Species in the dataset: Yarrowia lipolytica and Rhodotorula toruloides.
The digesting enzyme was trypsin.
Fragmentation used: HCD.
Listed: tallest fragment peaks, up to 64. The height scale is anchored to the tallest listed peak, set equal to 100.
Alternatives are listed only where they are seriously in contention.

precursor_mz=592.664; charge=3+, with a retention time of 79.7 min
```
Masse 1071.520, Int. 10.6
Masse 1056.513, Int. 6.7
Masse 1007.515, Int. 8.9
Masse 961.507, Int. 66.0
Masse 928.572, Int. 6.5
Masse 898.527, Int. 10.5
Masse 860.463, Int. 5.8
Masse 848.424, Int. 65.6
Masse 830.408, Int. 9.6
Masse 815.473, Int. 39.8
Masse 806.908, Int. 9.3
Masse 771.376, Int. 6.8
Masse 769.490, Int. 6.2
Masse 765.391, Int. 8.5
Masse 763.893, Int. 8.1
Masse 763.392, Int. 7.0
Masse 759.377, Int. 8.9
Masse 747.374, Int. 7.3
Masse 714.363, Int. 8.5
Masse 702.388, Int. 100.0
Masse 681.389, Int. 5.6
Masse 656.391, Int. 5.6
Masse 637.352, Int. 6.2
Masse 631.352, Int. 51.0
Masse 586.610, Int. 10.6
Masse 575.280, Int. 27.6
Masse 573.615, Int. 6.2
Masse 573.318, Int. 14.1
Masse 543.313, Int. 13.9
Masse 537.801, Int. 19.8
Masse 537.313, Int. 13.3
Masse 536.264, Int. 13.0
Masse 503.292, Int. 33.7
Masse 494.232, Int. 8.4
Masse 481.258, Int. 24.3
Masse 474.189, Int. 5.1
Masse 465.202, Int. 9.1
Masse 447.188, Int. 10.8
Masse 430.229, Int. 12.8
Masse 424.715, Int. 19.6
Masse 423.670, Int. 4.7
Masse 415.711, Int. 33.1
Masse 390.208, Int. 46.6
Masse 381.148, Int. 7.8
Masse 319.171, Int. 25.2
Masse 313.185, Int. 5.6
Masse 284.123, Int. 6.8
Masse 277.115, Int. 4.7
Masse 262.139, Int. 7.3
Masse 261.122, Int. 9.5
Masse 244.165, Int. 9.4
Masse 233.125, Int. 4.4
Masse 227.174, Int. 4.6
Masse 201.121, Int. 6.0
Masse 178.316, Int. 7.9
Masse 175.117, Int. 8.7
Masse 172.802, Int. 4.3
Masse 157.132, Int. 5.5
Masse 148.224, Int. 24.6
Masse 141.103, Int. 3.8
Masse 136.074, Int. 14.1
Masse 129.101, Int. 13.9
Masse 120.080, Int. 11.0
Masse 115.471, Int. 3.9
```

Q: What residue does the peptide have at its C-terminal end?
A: Arginine (R)

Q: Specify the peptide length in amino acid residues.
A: Residues: 17.

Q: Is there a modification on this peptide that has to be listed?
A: No.

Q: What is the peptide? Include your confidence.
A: NHELVPSALIAQIAGSR (firm)

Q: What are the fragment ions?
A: 175.117: y1, 227.174: int. LI, 313.185: int. IAQ, 319.171: y3, 381.148: b3, 390.208: y4, 415.711: b8-H2O(2+), 424.715: b8(2+), 481.258: b9(2+), 494.232: b4, 503.292: y5, 537.801: b10(2+), 573.318: b11(2+), 631.352: y6, 637.352: b12(2+), 702.388: y7, 759.377: b7-H2O, 815.473: y8, 830.408: b8-H2O, 848.424: b8, 961.507: b9

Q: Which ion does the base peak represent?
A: m/z 702.388 represents y7, namely the last 7 residues (AQIAGSR), charge 1+.